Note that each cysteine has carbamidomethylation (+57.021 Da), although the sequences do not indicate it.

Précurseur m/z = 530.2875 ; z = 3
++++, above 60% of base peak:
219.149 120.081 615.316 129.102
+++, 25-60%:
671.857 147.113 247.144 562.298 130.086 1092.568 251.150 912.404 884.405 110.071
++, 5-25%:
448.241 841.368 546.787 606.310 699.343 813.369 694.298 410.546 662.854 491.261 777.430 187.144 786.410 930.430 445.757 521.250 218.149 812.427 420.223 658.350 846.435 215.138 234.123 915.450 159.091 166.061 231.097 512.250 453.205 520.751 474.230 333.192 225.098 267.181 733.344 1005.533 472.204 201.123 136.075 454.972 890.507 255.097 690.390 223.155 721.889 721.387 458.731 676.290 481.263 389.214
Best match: FVIHSDLSKAASWK (0.99)
Mods: none
Formula: C74H113N19O20
Monoisotopic mass: 1587.8409 Da
Precursor mass error: -0.2 ppm
Bonds covered: 13 of 13
Precursor neutral mass: 1587.841 Da
Interpreted peaks: 147.113 [y1+] | 333.192 [y2+] | 420.223 [y3+] | 491.261 [y4+] | 562.298 [y5+] | 690.390 [y6+] | 777.430 [y7+] | 389.214 [y7++] | 890.507 [y8+] | 445.757 [y8++] | 1005.533 [y9+] | 1092.568 [y10+] | 546.787 [y10++] | 615.316 [y11++] | 410.546 [y11+++] | 671.857 [y12++] | 448.241 [y12+++] | 721.387 [y13++] | 481.263 [y13+++] | 247.144 [b2+] | 699.343 [b6+] | 812.427 [b7+] | 129.102 [y1-H2O+] | 130.086 [y1-NH3+] | 474.230 [y4-NH3+] | 606.310 [y11-H2O++] | 662.854 [y12-H2O++] | 219.149 [a2+] | 201.123 [internal LS] | 223.155 [internal IH-CO] | 225.098 [internal HS] | 251.150 [internal IH] | 453.205 [internal IHSD] | 110.071 [imm H] | 120.081 [imm F] | 159.091 [imm W] | 721.889 [y13++ isotope]

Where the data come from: Derived from Homo sapiens. Digestion protease: trypsin. Acquired with HCD fragmentation.